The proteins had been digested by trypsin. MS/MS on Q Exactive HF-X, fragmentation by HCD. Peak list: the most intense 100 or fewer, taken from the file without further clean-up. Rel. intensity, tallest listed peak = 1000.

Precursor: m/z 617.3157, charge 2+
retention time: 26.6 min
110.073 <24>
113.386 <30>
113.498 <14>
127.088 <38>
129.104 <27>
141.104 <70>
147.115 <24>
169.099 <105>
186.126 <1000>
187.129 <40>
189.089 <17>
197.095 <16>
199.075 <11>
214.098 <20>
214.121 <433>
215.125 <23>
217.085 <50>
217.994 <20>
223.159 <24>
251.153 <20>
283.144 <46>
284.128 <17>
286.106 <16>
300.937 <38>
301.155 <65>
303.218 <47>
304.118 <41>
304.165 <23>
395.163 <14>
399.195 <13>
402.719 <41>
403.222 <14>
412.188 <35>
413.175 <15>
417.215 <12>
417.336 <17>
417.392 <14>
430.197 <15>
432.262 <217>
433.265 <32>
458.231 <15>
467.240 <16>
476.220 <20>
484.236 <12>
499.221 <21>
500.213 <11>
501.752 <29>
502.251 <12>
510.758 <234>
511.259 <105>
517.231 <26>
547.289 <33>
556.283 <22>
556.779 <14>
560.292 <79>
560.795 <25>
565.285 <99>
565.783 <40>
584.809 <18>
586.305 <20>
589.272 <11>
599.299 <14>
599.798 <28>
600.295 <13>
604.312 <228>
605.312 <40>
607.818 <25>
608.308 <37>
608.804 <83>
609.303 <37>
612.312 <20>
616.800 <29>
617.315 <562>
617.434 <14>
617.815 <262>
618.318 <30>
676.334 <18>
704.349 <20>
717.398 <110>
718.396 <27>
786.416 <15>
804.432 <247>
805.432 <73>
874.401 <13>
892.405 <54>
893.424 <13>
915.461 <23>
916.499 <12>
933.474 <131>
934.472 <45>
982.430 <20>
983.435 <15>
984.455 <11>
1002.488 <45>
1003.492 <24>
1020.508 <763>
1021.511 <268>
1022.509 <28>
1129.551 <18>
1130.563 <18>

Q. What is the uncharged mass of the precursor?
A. Taking the proton mass 1.00728 off the m/z and then multiplying by 2 gives 1232.617 Da.

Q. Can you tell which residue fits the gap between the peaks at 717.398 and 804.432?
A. The difference is 87.034, which corresponds to serine (S), residue mass 87.032.

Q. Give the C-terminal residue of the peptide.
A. K, lysine.

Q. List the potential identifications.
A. NVSESLGDERK
Confidence: 0.99

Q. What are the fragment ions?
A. 129.104 = y1-H2O; 147.115 = y1; 186.126 = a2; 187.129 = a2 isotope; 189.089 = internal SE-CO; 197.095 = b2-NH3; 199.075 = internal SE-H2O; 214.121 = b2; 215.125 = b2 isotope; 217.085 = internal SE; 283.144 = b3-H2O; 284.128 = b3-NH3; 286.106 = internal SES-H2O; 301.155 = b3; 303.218 = y2; 304.118 = internal SES; 402.719 = y7++; 403.222 = y7++ isotope; 412.188 = b4-H2O; 413.175 = b4-NH3; 430.197 = b4; 432.262 = y3; 433.265 = y3 isotope; 458.231 = y8-H2O++; 467.240 = y8++; 499.221 = b5-H2O; 501.752 = y9-H2O++; 502.251 = y9-H2O++ isotope; 510.758 = y9++; 511.259 = y9++ isotope; 517.231 = b5; 547.289 = y4; 560.292 = y10++; 560.795 = y10++ isotope; 586.305 = y5-H2O; 604.312 = y5; 605.312 = y5 isotope; 608.308 = p-H2O++; 608.804 = p-NH3++; 609.303 = p-NH3++ isotope; 612.312 = b6-H2O; 617.315 = p++; 617.815 = p++ isotope; 618.318 = p++ 2nd isotope; 717.398 = y6; 718.396 = y6 isotope; 786.416 = y7-H2O; 804.432 = y7; 805.432 = y7 isotope; 915.461 = y8-H2O; 933.474 = y8; 934.472 = y8 isotope; 1020.508 = y9; 1021.511 = y9 isotope; 1022.509 = y9 2nd isotope